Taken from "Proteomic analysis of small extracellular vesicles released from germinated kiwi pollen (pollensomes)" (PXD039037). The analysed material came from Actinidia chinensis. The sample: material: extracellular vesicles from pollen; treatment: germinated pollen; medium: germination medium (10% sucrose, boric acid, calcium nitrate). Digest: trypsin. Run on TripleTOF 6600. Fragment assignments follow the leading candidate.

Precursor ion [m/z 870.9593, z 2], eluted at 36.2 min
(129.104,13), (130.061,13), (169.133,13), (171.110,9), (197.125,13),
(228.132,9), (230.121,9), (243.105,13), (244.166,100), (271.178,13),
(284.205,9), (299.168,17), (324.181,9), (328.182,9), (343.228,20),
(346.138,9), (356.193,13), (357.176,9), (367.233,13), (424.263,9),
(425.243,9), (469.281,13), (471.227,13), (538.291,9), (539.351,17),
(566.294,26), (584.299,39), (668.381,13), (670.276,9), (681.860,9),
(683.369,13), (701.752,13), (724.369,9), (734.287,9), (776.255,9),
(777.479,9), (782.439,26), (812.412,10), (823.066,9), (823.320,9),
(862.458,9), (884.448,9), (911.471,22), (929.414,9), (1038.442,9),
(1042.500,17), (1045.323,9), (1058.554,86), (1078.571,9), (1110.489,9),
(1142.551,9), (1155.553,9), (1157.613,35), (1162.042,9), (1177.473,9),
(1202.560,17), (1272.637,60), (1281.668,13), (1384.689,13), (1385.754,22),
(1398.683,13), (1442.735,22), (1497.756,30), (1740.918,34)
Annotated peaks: 244.17 [y2 +PK] | 343.23 [y3 +V] | 539.35 [y5 +PV] | 668.38 [y6 +E] | 782.44 [y7 +N] | 911.47 [y8 +E] | 1058.55 [y9 +F] | 1157.61 [y10 +V] | 1272.64 [y11 +D] | 1385.75 [y12 +L] | 1442.74 [y13 +G] | 171.11 [b2 +LG] | 228.13 [b3 +G] | 299.17 [b4 +A] | 356.19 [b5 +G] | 469.28 [b6 +L] | 584.30 [b7 +D] | 683.37 [b8 +V] | 1202.56 [b12] | 1398.68 [b14 +PV] | 1497.76 [b15 +V] | 566.29 [b7-H2O] | 812.41 [b9-H2O] | 862.46 [prec-NH3++] | 169.13 [int PV-CO] | 197.13 [int PV] | 243.11 [int GGAG] | 328.18 [int LDV] | 357.18 [int AGLD]
Rank 1: LGGAGLDVFENEPVVPK
Confidence: secure, 99%
PTMs: none; Calculated mass: 1739.9094 Da; Explained intensity: 65%; Cleavages seen: 13 of 16; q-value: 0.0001; Taxon: Actinidia chinensis; Measured neutral mass: 1739.904 Da